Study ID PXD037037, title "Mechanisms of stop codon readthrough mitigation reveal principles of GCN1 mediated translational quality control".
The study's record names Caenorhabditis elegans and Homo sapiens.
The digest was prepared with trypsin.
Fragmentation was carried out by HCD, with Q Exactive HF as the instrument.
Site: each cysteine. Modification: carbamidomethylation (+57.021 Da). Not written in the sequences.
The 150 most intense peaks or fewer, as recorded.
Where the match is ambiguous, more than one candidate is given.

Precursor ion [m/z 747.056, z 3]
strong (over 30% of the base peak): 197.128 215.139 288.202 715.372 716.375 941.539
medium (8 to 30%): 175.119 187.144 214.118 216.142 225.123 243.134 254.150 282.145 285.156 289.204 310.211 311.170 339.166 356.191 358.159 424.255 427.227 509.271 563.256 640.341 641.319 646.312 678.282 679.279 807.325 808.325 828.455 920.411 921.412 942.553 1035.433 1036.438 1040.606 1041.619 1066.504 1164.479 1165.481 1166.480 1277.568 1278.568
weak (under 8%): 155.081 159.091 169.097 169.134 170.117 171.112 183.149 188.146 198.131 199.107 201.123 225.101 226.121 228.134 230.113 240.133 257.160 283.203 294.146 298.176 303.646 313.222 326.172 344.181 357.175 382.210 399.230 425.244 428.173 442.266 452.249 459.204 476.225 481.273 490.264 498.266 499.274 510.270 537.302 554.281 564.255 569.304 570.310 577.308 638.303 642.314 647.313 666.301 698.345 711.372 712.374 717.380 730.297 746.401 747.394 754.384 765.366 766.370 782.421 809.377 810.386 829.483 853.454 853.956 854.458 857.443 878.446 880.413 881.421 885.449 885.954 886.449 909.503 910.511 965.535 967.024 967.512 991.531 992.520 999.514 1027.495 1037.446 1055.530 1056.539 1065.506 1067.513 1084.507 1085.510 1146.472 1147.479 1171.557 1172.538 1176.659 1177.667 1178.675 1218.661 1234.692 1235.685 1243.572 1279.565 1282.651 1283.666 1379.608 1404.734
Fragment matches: y1 175.119 | y2 288.202 | y4 490.264 | y6 715.372 | y7 828.455 | y8 941.539 | y9 1040.606 | y10 1177.667 | y11 1234.692 | y16++ 885.449 | b2 243.134 | b4 357.175 | y6-NH3 698.345 | y14-H2O++ 782.421 | y16-CH4SO++ 853.454 | b2-H2O 225.123 | b3-H2O 282.145 | b4-H2O 339.166 | b5-H2O 452.249 | b6-H2O 509.271 | a2 215.139 | IG internal 171.112 | LS internal 201.123 | IGG internal 228.134 | GGLG internal 285.156 | a2 isotope 216.142 | y2 isotope 289.204 | b6-H2O isotope 510.270 | y6 isotope 716.375 | y6 2nd isotope 717.380 | y16-CH4SO++ isotope 853.956 | y16-CH4SO++ 2nd isotope 854.458 | y16++ isotope 885.954 | y16++ 2nd isotope 886.449 | y10 isotope 1178.675 | y11 isotope 1235.685
Interpretation: EIGGLGMLSM[Oxidation]GHVLIPQSDLR
Confidence: about even, 40%
Runners-up: ELGGLGMLSM[Oxidation]GHVLIPQSDLR (about even, 40%); EIGGLGM[Oxidation]LSMGHVLIPQSDLR (less likely, 15%)
Likely interfering peptide: LTLEDLEDSWDR/2 at m/z 746.35, with y3 476.225 | y4 563.256 | y5 678.282 | y6 807.325 | y7 920.411 | y8 1035.433 | y9 1164.479 | y10 1277.568